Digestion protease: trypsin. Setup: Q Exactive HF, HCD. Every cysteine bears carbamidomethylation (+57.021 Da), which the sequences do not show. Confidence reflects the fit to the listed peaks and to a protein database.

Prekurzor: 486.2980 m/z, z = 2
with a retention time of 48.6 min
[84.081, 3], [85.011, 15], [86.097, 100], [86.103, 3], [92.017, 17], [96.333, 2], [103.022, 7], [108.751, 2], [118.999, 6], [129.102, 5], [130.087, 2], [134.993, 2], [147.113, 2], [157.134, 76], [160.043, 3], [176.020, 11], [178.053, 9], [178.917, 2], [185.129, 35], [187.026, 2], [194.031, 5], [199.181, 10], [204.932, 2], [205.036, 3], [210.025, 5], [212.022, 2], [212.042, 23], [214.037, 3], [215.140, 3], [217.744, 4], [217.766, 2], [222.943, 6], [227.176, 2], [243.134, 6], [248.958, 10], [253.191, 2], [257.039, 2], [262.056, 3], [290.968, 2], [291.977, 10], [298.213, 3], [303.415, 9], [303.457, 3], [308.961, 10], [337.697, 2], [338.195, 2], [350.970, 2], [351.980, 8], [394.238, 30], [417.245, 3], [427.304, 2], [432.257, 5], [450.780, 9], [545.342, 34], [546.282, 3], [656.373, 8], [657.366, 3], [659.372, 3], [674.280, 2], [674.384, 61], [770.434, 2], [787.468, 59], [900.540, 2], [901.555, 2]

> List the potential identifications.
ALIELREK 99%

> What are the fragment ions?
y1 (147.113), y3 (432.257), y4 (545.342), y5 (674.384), y5^2+ (337.697), y6 (787.468), y6^2+ (394.238), y7^2+ (450.780), b2 (185.129), b3 (298.213), y1-18 (129.102), y1-17 (130.087), y5-18 (656.373), y6-17 (770.434), a2 (157.134), LI-28 internal (199.181), IE-28 internal (215.140), LI internal (227.176), IE internal (243.134), K-17 immonium (84.081), L/I immonium (86.097)

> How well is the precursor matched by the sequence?
Since the calculated m/z is 486.2978, the error works out to +0.3 ppm.

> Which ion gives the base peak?
The peak at m/z 86.097 is L/I immonium: the immonium ion of leucine or isoleucine.